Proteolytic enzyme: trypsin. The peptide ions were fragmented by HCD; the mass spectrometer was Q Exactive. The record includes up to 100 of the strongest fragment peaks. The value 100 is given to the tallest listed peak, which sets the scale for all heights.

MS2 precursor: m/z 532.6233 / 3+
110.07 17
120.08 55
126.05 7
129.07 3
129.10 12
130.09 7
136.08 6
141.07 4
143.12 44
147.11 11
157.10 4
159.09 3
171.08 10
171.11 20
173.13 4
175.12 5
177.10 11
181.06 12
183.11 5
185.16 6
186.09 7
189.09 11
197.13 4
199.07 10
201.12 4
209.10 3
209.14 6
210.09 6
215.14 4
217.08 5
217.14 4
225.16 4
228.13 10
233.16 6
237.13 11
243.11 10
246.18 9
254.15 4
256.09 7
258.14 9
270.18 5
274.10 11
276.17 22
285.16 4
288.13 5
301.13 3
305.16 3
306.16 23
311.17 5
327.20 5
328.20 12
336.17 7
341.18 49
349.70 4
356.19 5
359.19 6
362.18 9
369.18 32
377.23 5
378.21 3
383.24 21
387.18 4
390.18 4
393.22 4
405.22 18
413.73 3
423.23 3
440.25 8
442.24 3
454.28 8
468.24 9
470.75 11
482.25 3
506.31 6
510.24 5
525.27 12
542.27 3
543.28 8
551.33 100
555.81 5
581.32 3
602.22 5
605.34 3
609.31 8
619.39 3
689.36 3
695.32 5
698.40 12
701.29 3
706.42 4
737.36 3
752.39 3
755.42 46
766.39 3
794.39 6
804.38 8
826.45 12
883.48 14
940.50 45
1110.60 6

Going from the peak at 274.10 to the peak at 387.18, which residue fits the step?
The spacing comes out at 113.08. That corresponds to leucine or isoleucine (L/I), residue mass 113.08.

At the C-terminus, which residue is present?
Lysine, i.e. K.

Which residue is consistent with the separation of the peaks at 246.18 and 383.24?
The match is histidine (H): gap 137.06, residue mass 137.06.

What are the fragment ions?
147.11	y1+
246.18	y2+
383.24	y3+
454.28	y4+
551.33	y5+
276.17	y5++
698.40	y6+
349.70	y6++
755.42	y7+
378.21	y7++
826.45	y8+
413.73	y8++
883.48	y9+
442.24	y9++
940.50	y10+
470.75	y10++
1110.60	y12+
555.81	y12++
605.34	y13++
217.08	b2+
274.10	b3+
387.18	b4+
543.28	b6+
129.10	y1-H2O+
130.09	y1-NH3+
199.07	b2-H2O+
256.09	b3-H2O+
369.18	b4-H2O+
468.24	b5-H2O+
525.27	b6-H2O+
752.39	b9-H2O+
189.09	a2+
359.19	a4+
129.07	int GA
143.12	int GL-CO
157.10	int VG
171.11	int GL
186.09	int GGA
209.10	int AH
209.14	int HV-CO
228.13	int GLG
237.13	int HV
243.11	int GGAG
258.14	int SGL
270.18	int GLV
285.16	int GLGG
306.16	int PAH
327.20	int GLVG
405.22	int PAHV
110.07	H immonium
120.08	F immonium

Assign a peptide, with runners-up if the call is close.
ESGLVGLGGAGFPAHVK
Estimated confidence: very strong, 99%

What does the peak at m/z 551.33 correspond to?
Ion y5+ is the peak at m/z 551.33: the last 5 residues (PAHVK), charge 1+.